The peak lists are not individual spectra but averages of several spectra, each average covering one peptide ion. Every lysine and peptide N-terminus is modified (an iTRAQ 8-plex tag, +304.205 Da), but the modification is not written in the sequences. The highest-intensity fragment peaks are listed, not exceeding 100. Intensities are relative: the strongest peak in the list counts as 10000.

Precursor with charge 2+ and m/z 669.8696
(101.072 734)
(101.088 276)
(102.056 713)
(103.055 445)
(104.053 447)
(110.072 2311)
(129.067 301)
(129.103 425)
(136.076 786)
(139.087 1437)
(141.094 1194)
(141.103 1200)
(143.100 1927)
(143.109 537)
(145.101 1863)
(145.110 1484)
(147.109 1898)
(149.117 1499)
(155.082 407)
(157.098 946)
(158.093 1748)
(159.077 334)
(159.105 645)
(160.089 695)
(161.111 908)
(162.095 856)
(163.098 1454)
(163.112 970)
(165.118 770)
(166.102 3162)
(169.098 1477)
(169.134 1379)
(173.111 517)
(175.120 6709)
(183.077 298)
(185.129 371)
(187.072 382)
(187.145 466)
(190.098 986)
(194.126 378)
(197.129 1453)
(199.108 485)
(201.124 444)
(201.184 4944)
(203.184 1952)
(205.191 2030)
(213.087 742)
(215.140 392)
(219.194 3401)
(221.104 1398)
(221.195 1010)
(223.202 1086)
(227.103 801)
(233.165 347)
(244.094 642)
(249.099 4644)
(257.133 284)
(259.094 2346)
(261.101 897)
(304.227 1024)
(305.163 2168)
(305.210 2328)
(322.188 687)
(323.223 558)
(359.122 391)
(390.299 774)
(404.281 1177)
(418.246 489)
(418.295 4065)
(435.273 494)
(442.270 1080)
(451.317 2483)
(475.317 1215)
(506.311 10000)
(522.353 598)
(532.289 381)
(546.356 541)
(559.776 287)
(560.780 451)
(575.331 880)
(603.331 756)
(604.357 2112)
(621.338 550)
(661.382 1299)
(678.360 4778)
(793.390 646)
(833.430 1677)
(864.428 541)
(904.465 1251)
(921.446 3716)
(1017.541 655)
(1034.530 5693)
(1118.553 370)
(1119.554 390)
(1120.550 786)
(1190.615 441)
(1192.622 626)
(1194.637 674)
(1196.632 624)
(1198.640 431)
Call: LGADGN(deam)ALFR, high, 99%
Modifications: deamidation on N6 | Chemical formula: C52[13C]7H95N16[15N]O18 | Theoretical neutral mass: 1337.7246 Da | Species: Escherichia coli | Order not shown by the fragments: none
Peak identities: 175.120 [y1] | 322.188 [y2] | 435.273 [y3] | 506.311 [y4] | 621.338 [y5] | 678.360 [y6] | 793.390 [y7] | 864.428 [y8] | 921.446 [y9] | 418.295 [b1] | 475.317 [b2] | 546.356 [b3] | 661.382 [b4] | 833.430 [b6] | 904.465 [b7] | 1017.541 [b8] | 158.093 [y1-NH3] | 305.163 [y2-NH3] | 418.246 [y3-NH3] | 390.299 [a1] | 244.094 [int. GAD] | 359.122 [int. ADGN(deam)] | 305.210 [tag ion]

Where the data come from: The sample derives from Escherichia coli. Peptides were fragmented with HCD.